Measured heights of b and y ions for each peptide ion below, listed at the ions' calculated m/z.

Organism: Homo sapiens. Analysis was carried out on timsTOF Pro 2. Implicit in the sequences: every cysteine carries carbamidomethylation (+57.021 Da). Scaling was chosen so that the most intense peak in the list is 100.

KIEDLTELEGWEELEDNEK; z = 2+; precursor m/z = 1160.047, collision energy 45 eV
390.198 54 y3
486.256 81 b4
505.225 100 y4
599.340 46 b5
634.268 63 y5
700.388 81 b6
747.352 37 y6
829.430 19 b7
942.514 63 b8
1005.437 19 y8
1071.557 89 b9

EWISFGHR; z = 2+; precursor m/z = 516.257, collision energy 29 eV
312.178 3 y2
316.129 20 b2
369.199 28 y3
429.213 15 b3
516.245 12 b4
516.268 27 y4
603.300 100 y5
716.384 40 y6
902.463 11 y7

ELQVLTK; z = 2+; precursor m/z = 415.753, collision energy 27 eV
248.160 98 y2
361.245 55 y3
460.313 36 y4
470.261 100 b4
583.345 16 b5
588.372 94 y5
701.456 16 y6

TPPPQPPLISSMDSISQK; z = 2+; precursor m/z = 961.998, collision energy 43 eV
199.108 63 b2
275.171 81 y2
296.160 65 b3
362.203 84 y3
475.287 60 y4
521.272 100 b5
562.320 98 y5
677.346 53 y6
828.461 47 b8

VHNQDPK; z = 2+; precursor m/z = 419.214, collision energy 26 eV
237.135 46 b2
244.166 100 y2
351.178 34 b3
359.193 32 y3
479.236 71 b4
594.263 65 b5
601.294 82 y5
738.353 66 y6

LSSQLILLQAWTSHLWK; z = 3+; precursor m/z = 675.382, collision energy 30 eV
416.214 49 b4
446.276 12 y3
514.769 28 y8(2+)
529.298 42 b5
670.367 52 y5
748.425 100 y12(2+)
755.466 49 b7
771.415 40 y6
804.967 61 y13(2+)
868.996 28 y14(2+)
912.512 26 y15(2+)
956.028 51 y16(2+)
957.494 34 y7
1028.531 65 y8
1156.590 27 y9
1269.674 12 y10

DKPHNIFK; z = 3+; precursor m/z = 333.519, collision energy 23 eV
294.181 100 y2
296.646 69 b5(2+)
329.687 39 y5(2+)
478.241 20 b4
521.308 35 y4
658.367 27 y5
705.368 18 b6

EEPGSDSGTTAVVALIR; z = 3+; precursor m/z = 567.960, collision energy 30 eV
259.092 22 b2
288.203 27 y2
401.287 29 y3
472.324 44 y4
571.393 100 y5
615.226 12 b6
670.461 61 y6
702.258 17 b7
722.394 26 y15(2+)
741.498 18 y7
759.279 21 b8
842.546 24 y8
1032.412 11 b11
1087.647 19 y11

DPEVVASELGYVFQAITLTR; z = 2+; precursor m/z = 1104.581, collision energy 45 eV
276.167 53 y2
389.251 61 y3
441.198 65 b4
490.298 67 y4
540.266 22 b5
603.382 41 y5
611.304 80 b6
674.420 84 y6
698.336 69 b7
827.378 100 b8
940.462 73 b9
949.547 20 y8

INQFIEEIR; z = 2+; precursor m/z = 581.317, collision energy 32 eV
228.134 29 b2
288.203 31 y2
356.193 30 b3
417.246 5 y3
503.261 32 b4
546.288 100 y4
616.345 15 b5
659.372 45 y5
806.441 46 y6
934.499 5 y7
1048.542 21 y8

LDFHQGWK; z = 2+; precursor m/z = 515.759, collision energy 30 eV
229.118 36 b2
333.192 28 y2
390.214 46 y3
513.246 37 b4
518.272 93 y4
641.304 47 b5
655.331 100 y5
698.326 35 b6
802.399 45 y6
884.405 14 b7
917.426 20 y7

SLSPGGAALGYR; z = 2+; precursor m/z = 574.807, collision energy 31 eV
395.204 13 y3
508.288 12 y4
579.325 34 y5
650.362 24 y6
707.383 25 y7
764.405 100 y8
861.458 44 y9
948.490 29 y10